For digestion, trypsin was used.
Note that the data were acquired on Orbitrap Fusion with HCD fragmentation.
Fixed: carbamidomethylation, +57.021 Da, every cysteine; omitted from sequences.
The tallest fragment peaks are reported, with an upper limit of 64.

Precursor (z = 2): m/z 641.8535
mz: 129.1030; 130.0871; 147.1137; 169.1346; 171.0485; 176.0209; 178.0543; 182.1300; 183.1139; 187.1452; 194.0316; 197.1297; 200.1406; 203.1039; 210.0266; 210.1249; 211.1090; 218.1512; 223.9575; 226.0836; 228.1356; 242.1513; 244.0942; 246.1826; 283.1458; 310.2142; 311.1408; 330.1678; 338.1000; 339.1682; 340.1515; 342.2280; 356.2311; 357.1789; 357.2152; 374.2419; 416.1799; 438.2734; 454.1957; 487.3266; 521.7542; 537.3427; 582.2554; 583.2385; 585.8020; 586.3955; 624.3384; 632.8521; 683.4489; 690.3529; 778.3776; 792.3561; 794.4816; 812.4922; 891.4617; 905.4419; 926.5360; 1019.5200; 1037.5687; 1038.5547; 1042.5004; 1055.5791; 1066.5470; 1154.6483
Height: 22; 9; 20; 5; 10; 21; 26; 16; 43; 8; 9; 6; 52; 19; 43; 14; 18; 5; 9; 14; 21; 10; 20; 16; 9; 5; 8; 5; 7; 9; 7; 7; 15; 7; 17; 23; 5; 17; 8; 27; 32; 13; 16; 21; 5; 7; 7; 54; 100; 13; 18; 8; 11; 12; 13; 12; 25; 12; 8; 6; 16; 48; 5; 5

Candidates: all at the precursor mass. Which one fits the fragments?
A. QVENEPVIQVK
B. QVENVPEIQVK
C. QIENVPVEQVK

A, which is QVENEPVIQVK.

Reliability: 99%
Explained peaks:
y(1)	147.11
y(2)	246.18
y(3)	374.24
y(4)	487.33
y(5)	586.40
y(6)	683.45
y(6)^2+	342.23
y(7)	812.49
y(8)	926.54
y(9)	1055.58
y(10)	1154.65
b(2)	228.14
b(3)	357.18
y(1)-H2O	129.10
y(1)-NH3	130.09
y(3)-H2O	356.23
y(3)-NH3	357.22
y(7)-H2O	794.48
y(9)-H2O	1037.57
y(9)-NH3	1038.55
b(2)-H2O	210.12
b(2)-NH3	211.11
b(3)-H2O	339.17
b(3)-NH3	340.15
b(4)-NH3	454.20
b(5)-H2O	582.26
b(5)-NH3	583.24
b(7)-H2O	778.38
b(8)-H2O	891.46
b(9)-H2O	1019.52
a(2)	200.14
precursor-H2O^2+	632.85
internal-PV-CO	169.13
internal-PV	197.13
internal-EN-H2O	226.08
internal-IQ	242.15
internal-EN	244.09
internal-PVI	310.21
internal-PVIQ	438.27
internal-PVIQV	537.34